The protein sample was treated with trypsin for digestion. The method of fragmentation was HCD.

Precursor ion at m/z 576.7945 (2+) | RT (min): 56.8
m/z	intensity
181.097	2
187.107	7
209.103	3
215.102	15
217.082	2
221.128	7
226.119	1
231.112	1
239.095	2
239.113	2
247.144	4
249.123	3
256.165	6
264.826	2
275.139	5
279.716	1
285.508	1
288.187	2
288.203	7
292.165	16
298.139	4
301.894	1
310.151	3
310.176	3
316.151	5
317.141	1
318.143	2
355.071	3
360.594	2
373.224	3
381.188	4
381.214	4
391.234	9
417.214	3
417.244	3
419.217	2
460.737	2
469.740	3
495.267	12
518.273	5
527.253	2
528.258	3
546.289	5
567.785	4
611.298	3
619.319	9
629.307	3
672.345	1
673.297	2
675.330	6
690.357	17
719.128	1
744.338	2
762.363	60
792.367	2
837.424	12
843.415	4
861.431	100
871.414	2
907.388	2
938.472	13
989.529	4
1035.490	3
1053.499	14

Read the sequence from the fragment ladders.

Given a precursor m/z of 576.7945 and a charge of 2+, the neutral mass equals 1151.574 Da.

y series read C-terminus first; origin at water plus a proton (19.018):
y2 288.203: +269.185 = a gap that may be L/I + R (this step gives no order)
y3 417.244: +129.041 = E
y4 546.289: +129.045 = E
y5 675.330: +129.041 = E
y6 762.363: +87.033 = S
y7 861.431: +99.068 = V
y8 989.529: +128.098 = K
The gap from the last y ion to the whole peptide (MH+) is 163.05, which corresponds to Y

Starting from a proton (1.007), the b series reads from the N-terminus:
b2 292.165: +291.158 = a gap that may be K + Y (this step gives no order)
b3 391.234: +99.069 = V

Partial sequence: YKVSEEE<gap 269.185>.

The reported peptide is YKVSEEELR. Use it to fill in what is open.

269.185 Da is LR, whose residues add up to 269.185.
Peptide mass: 1151.582 Da (calculated).

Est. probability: 0.90
Ion assignments:
mz,ion
187.107,internal VS
217.082,internal SE
275.139,b2-NH3
288.203,y2
292.165,b2
298.139,internal VSE-H2O
316.151,internal VSE
373.224,b3-H2O
391.234,b3
417.244,y3
495.267,y8++
546.289,y4
675.330,y5
762.363,y6
843.415,y7-H2O
861.431,y7
989.529,y8